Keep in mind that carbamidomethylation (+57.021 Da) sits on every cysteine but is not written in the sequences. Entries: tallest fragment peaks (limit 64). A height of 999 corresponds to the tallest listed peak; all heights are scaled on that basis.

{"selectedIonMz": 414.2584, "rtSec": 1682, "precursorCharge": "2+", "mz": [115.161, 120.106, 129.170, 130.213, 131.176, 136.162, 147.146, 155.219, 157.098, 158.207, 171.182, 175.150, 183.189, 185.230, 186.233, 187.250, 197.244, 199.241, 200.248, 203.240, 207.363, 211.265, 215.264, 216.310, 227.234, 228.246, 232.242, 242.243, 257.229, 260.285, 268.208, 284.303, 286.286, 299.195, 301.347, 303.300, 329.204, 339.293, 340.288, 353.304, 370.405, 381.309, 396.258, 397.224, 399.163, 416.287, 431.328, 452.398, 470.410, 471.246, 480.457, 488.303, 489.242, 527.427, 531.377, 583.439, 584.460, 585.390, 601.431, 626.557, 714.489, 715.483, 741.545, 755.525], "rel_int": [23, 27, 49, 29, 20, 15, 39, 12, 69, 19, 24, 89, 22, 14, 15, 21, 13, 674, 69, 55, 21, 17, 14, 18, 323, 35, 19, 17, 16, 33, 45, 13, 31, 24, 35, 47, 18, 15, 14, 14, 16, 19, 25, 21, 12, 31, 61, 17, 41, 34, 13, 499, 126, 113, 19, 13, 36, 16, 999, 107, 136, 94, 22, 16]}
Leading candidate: LLLGQAGR (60%) / other (40%)
Neutral mass: 826.502 Da
Marked peaks: -

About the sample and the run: Sample conditions: run type: standard. MS/MS fragmentation: HCD. The peptides are synthetic standards.